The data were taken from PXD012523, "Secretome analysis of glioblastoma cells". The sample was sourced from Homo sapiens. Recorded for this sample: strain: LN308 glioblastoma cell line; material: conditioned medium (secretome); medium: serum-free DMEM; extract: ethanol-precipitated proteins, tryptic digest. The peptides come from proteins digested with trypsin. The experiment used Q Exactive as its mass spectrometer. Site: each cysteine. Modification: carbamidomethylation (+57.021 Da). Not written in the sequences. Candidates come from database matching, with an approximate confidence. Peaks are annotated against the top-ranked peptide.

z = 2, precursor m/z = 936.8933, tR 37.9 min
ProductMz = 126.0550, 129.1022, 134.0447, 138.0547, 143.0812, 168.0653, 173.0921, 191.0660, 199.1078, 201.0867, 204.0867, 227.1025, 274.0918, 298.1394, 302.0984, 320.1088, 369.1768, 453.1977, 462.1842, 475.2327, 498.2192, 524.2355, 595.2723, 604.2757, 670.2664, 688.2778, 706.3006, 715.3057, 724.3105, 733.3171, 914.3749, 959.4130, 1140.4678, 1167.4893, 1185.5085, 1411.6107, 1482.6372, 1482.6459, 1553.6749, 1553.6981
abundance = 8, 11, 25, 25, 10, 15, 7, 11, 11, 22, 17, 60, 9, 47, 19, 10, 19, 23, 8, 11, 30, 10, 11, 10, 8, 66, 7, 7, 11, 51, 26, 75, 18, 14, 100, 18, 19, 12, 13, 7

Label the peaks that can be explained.
134.04 is y1, 191.07 is y2, 320.11 is y3, 462.18 is y5, 688.28 is y7, 914.37 is y9, 1140.47 is y11, 475.23 is b4, 604.28 is b5, 733.32 is b6, 959.41 is b8, 1185.51 is b10, 1411.61 is b12, 706.30 is b12(2+), 1482.65 is b13, 1553.67 is b14, 302.10 is y3-H2O, 670.27 is y7-H2O, 199.11 is b2-NH3, 715.31 is b6-H2O, 1167.49 is b10-H2O, 143.08 is int(AA), 173.09 is int(EA-CO), 201.09 is int(EA), 227.10 is int(EP), 298.14 is int(PEA), 369.18 is int(PEAA), 453.20 is int(EPEP), 498.22 is int(PEAAE), 524.24 is int(PEPEA), 595.27 is int(PEPEAA)

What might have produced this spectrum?
KSCVEEPEPEPEAAEGD (0.99)

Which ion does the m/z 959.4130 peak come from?
Ion b8 is the peak at m/z 959.4130: the first 8 residues (KSCVEEPE), charge 1+.

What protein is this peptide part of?
Hepatoma-derived growth factor (HDGF, P51858), residues 106 to 122.

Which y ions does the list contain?
y1, y2, y3, y5, y7, y9 and y11.